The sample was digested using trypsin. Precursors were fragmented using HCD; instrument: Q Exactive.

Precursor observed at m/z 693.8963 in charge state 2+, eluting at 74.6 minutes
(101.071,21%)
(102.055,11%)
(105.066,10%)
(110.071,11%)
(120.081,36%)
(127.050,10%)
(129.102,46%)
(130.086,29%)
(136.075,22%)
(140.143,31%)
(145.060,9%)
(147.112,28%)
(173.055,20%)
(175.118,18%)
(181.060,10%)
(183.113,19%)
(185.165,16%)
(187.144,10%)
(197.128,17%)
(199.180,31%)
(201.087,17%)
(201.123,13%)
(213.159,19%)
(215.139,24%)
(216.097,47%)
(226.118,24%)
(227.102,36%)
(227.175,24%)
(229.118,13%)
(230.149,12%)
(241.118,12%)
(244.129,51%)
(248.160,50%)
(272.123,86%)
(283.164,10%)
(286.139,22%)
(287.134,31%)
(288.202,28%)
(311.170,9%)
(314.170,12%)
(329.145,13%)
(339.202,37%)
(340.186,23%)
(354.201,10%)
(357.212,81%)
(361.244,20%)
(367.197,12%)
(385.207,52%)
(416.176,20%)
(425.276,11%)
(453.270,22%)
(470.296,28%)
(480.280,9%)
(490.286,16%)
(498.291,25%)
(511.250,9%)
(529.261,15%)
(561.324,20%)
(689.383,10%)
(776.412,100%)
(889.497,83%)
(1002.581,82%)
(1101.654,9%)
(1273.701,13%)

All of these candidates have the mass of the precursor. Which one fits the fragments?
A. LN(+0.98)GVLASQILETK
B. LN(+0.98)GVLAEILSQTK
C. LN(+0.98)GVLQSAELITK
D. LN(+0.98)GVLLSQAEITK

D, LN(+0.98)GVLLSQAEITK. Matched b and y ions by option: 11 for A, 10 for B, 11 for C and 15 for D.

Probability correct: 99%
Assignments: 101.071 [immonium Q] | 102.055 [immonium E] | 129.102 [y1-H2O] | 130.086 [y1-NH3] | 147.112 [y1] | 201.123 [a2] | 229.118 [b2] | 230.149 [y2-H2O] | 248.160 [y2] | 272.123 [internal-N(+0.98)GV] | 286.139 [b3] | 287.134 [internal-SQA] | 314.170 [internal-AEI] | 329.145 [internal-QAE] | 357.212 [a4] | 361.244 [y3] | 367.197 [b4-H2O] | 385.207 [b4] | 416.176 [internal-SQAE] | 470.296 [a5] | 480.280 [b5-H2O] | 490.286 [y4] | 498.291 [b5] | 561.324 [y5] | 689.383 [y6] | 776.412 [y7] | 889.497 [y8] | 1002.581 [y9] | 1101.654 [y10] | 1273.701 [y12]